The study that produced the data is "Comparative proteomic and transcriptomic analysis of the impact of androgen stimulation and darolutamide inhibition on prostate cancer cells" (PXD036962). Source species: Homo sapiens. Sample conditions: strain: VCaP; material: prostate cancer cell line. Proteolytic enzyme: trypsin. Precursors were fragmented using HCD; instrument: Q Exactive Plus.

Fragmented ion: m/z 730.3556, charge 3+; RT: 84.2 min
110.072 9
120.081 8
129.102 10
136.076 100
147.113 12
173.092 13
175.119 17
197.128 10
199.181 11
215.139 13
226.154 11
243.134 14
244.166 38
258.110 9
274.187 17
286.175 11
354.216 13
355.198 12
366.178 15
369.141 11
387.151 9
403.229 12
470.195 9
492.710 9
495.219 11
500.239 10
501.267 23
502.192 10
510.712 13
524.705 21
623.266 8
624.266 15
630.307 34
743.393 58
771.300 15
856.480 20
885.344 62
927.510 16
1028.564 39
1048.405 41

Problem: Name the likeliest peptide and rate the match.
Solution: DLHEEM[Oxidation]NYITAIIEEQPK (prob. 99%)

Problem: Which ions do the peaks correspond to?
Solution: 110.072: H immonium | 129.102: y1-18 | 136.076: Y immonium | 147.113: y1 | 173.092: int. TA | 197.128: int. IT-18 | 215.139: int. IT | 226.154: y2-18 | 243.134: int. IE | 244.166: y2 | 258.110: int. EQ | 286.175: int. ITA | 354.216: y3-18 | 355.198: y3-17 | 366.178: b3 | 369.141: int. EEQ-18 | 387.151: int. EEQ | 495.219: b4 | 500.239: int. IEEQ | 501.267: y4 | 524.705: b8^2 | 623.266: b10-17^2 | 624.266: b5 | 630.307: y5 | 743.393: y6 | 771.300: b6 | 856.480: y7 | 885.344: b7 | 927.510: y8 | 1028.564: y9 | 1048.405: b8

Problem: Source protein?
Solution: Protein farnesyltransferase/geranylgeranyltransferase type-1 subunit alpha (FNTA, P49354), residues 147 to 164.